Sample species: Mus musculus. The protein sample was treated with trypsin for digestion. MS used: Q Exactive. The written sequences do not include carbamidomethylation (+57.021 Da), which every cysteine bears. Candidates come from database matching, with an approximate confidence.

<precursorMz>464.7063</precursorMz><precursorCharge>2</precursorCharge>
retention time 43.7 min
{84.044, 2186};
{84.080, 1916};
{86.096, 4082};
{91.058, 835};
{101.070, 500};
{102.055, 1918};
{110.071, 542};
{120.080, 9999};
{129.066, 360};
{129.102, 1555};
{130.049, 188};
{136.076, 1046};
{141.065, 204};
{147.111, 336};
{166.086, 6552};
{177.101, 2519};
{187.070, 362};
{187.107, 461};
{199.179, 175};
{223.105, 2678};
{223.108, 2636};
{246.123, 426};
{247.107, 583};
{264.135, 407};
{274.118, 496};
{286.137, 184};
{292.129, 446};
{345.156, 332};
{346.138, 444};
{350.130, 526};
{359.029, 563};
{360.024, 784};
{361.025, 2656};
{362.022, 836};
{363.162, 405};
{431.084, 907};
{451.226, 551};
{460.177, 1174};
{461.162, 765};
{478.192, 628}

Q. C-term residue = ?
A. Phenylalanine, written F.

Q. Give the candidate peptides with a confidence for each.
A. QYADVEGF (prob. 0.99)

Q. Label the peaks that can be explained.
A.
  84.044 imm E-H2O
  101.070 a1
  102.055 imm E
  120.080 imm F
  136.076 imm Y
  166.086 y1
  187.070 int(AD)
  223.108 y2
  264.135 a2
  274.118 b2-H2O
  292.129 b2
  345.156 b3-H2O
  346.138 b3-NH3
  363.162 b3
  451.226 y4
  460.177 b4-H2O
  461.162 b4-NH3
  478.192 b4

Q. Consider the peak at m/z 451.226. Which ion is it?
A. m/z 451.226: y4, the last 4 residues (VEGF), charge 1+.